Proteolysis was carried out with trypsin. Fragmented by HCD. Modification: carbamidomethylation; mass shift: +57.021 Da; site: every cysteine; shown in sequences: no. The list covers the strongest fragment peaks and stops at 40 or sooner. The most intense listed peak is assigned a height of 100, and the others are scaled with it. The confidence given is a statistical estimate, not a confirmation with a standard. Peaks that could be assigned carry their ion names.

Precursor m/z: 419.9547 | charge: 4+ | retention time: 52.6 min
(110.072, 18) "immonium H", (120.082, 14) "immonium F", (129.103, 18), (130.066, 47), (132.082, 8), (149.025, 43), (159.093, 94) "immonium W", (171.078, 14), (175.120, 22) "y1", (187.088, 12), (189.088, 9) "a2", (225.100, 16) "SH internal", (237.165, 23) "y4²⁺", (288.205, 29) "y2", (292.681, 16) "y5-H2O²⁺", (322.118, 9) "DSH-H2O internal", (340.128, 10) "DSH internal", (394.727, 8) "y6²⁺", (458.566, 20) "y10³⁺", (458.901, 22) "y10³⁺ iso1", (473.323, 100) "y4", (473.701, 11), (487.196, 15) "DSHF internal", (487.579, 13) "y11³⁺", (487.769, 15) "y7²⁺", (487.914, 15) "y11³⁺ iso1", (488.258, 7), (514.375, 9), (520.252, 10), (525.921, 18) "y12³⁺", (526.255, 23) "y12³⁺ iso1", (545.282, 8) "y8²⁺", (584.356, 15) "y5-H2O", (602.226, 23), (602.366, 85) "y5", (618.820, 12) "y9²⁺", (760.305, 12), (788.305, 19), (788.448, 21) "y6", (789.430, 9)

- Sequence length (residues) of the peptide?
  A total of 13 residues.

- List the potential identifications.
  TDSHFDWWEGKLR
Posterior probability: 0.99

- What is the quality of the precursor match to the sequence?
  The m/z calculates to 419.9509, so the error is +9.2 ppm.